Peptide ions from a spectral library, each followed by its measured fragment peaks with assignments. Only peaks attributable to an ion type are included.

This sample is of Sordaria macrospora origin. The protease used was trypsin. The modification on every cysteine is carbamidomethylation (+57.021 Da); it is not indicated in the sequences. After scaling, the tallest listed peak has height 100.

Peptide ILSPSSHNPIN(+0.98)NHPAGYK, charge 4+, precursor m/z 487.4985
136.07;9 (imm Y)
147.11;14 (y1)
157.10;23 (SP-CO internal)
173.13;12 (LS-CO internal)
185.09;15 (SP internal)
199.18;96 (a2)
201.12;8 (LS internal)
225.10;9 (SH internal)
227.18;36 (b2)
252.11;22 (HN internal)
268.15;8 (y5 2+)
314.21;8 (b3)
367.20;13 (y3)
426.17;9 (SSHN internal)
523.23;21 (PSSHN internal)
535.29;100 (y5)
577.27;8 (PIN(+0.98)NH internal)
672.34;8 (y6)
786.39;38 (y7)
901.42;54 (y8)
1014.49;8 (y9)
1111.55;85 (y10)
1225.59;27 (y11)
1362.65;15 (y12)
1536.71;44 (y14)
1633.76;89 (y15)
1702.79;16 (y16-H2O)
1720.80;46 (y16)
Assignment confidence: highly likely, 95%

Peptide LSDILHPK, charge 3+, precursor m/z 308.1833
84.08;3 (imm K-NH3)
86.10;100 (imm L/I)
110.07;14 (imm H)
129.10;5 (y1-H2O)
147.11;3 (y1)
173.13;3 (a2)
175.07;9 (SD-CO internal)
201.12;11 (b2)
203.07;11 (SD internal)
226.16;4 (y2-H2O)
244.17;28 (y2)
251.15;8 (LH internal)
316.15;4 (b3)
363.21;3 (y3-H2O)
364.23;11 (ILH internal)
381.22;7 (y3)
479.26;2 (DILH internal)
494.31;12 (y4)
607.39;9 (y5)
722.42;3 (y6)
Assignment confidence: almost certain, 99%

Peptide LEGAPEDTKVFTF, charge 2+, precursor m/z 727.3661
120.08;30 (imm F)
166.09;11 (y1)
199.11;9 (PE-CO internal)
215.14;48 (a2)
227.10;10 (PE internal)
243.13;48 (b2)
249.12;9 (y2-H2O)
258.11;17 (EGA internal)
267.13;19 (y2)
300.15;100 (b3)
342.13;14 (PED internal)
343.20;29 (a4)
371.19;13 (b4)
443.17;14 (PEDT internal)
542.27;24 (y9 2+)
571.27;29 (PEDTK internal)
670.34;40 (PEDTKV internal)
742.41;11 (y6)
857.43;10 (y7)
1083.54;52 (y9)
1211.59;14 (y11)
Assignment confidence: almost certain, 99%